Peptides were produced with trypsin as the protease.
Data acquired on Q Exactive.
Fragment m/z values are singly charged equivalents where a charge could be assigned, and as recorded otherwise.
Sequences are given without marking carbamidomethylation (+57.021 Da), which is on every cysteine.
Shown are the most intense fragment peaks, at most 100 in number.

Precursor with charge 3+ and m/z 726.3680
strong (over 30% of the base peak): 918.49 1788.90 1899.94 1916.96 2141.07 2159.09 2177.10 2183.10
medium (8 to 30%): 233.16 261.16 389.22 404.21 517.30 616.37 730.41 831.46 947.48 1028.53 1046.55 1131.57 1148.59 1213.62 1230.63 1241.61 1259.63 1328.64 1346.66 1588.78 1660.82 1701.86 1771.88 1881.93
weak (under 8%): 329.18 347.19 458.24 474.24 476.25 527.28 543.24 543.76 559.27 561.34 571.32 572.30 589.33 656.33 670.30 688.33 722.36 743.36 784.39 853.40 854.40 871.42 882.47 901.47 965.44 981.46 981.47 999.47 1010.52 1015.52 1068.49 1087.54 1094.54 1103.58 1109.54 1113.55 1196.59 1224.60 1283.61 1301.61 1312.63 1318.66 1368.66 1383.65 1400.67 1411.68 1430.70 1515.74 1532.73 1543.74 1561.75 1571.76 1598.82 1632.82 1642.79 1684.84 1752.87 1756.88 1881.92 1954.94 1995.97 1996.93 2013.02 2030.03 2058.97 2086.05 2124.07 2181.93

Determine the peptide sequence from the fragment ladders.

From precursor m/z 726.3680 and charge 3+, the neutral mass comes to 2176.082 Da.

y series | from C-terminus | start H2O + H+ (19.018):
y(n) 347.19: +328.17 = residues not identified by this step
y(n) 404.21: +57.02 = G
y(n) 517.30: +113.09 = L/I
y(n) 616.37: +99.07 = V
y(n) 730.41: +114.04 = N
y(n) 831.46: +101.05 = T
y(n) 918.49: +87.03 = S
y(n) 1046.55: +128.06 = Q
y(n) 1230.63: +184.08 = possibly P + S
y(n) 1588.78: +358.15 = residues not identified by this step
y(n) 1701.86: +113.08 = L/I
y(n) 1788.90: +87.04 = S
y(n) 1916.96: +128.06 = Q
y(n) 2030.03: +113.07 = L/I
Final y -> MH+: 147.06 = F

b ladder, read from the N-terminal end, beginning with a proton (1.007):
b2 261.16: +260.15 = possibly F + L/I
b3 389.22: +128.06 = Q
b4 476.25: +87.03 = S
b5 589.33: +113.08 = L/I
b(n) 947.48: +358.15 = residues not identified by this step
b(n) 1131.57: +184.09 = possibly P + S
b(n) 1259.63: +128.06 = Q
b(n) 1346.66: +87.03 = S
b(n) 1561.75: +215.09 = possibly N + T, or Q + S
b(n) 1660.82: +99.07 = V

From these steps alone: FLQSL[358.15 Da][184.09 Da]QSTNVLG[328.17 Da]. Mass does not tell L from I, so L stands for either.

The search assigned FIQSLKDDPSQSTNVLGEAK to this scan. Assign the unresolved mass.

- KDD: calculated 358.149, observed 358.15
- PS: calculated 184.085, observed 184.09
- EAK: calculated 328.175, observed 328.17
Calculated mass 2176.101 Da; observed 2176.082 Da.

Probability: 99%
Fragment matches: 233.16 = a2, 261.16 = b2, 329.18 = y3-H2O, 347.19 = y3, 389.22 = b3, 404.21 = y4, 458.24 = b4-H2O, 474.24 = b8^2+, 476.25 = b4, 517.30 = y5, 561.34 = a5, 571.32 = b5-H2O, 572.30 = b5-NH3, 589.33 = b5, 616.37 = y6, 730.41 = y7, 831.46 = y8, 901.47 = y9-NH3, 918.49 = y9, 947.48 = b8, 1015.52 = y19^2+, 1028.53 = y10-H2O, 1046.55 = y10, 1103.58 = a10, 1113.55 = b10-H2O, 1131.57 = b10, 1213.62 = y12-NH3, 1230.63 = y12, 1241.61 = b11-H2O, 1259.63 = b11, 1318.66 = a12, 1328.64 = b12-H2O, 1346.66 = b12, 1543.74 = b14-H2O, 1561.75 = b14, 1571.76 = y15-NH3, 1588.78 = y15, 1632.82 = a15, 1642.79 = b15-H2O, 1660.82 = b15, 1684.84 = y16-NH3, 1701.86 = y16, 1756.88 = b16-NH3, 1771.88 = y17-NH3, 1788.90 = y17, 1899.94 = y18-NH3, 1916.96 = y18, 2030.03 = y19, 2177.10 = p